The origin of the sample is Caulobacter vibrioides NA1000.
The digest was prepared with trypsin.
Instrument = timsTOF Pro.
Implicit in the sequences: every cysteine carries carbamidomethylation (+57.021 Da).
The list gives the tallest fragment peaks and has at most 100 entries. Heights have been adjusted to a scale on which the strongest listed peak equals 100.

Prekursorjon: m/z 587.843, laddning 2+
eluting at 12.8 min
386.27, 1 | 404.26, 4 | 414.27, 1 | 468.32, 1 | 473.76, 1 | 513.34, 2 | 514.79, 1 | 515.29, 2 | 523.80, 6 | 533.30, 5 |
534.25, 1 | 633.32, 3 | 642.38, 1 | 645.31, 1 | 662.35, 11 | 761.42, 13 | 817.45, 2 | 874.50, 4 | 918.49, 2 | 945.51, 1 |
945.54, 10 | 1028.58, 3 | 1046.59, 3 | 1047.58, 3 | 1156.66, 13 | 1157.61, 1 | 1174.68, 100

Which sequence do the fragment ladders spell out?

Neutral mass 1173.671 Da (precursor m/z 587.843, 2+).

y ladder (C-terminus first), start = water + proton (19.018):
y ion 404.26: +385.24 = an unassigned stretch
y ion 533.30: +129.04 = E
y ion 662.35: +129.05 = E
y ion 761.42: +99.07 = V
y ion 874.50: +113.08 = L/I
y ion 945.54: +71.04 = A
y ion 1046.59: +101.05 = T
From the last y ion to the intact peptide (MH+): 128.09 = K

b ladder (N-terminus first), start = proton (1.007):
b ion 414.27: +413.26 = an unassigned stretch
b ion 513.34: +99.07 = V
b ion 642.38: +129.04 = E
b ion 1028.58: +386.20 = an unassigned stretch
End of the b ladder to MH+ - H2O: 128.09 = K

Between the cleavages of b 1028.58 and y 404.26, by the precursor mass: 257.15 = tentatively E + K, or R + T, order unknown

What the steps support is KTALVEE{257.15}K; they leave the rest open. Mass does not tell L from I, so L stands for either.

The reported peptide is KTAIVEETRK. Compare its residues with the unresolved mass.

Gap 257.15 -> TR (257.149)
Its calculated mass is 1173.672 Da, and the precursor gives 1173.671.

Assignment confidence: 99%
Assignments: {"precursor": 1174.68, "y6": 761.42, "y5": 662.35, "y8": 945.54, "y9++": 523.80, "y4": 533.30, "y7": 874.50, "y3": 404.26, "y9": 1046.59, "b9": 1028.58, "b5": 513.34, "y4-H2O": 515.29, "a4": 386.27, "b4": 414.27, "b9++": 514.79, "b6": 642.38, "y5-NH3": 645.31}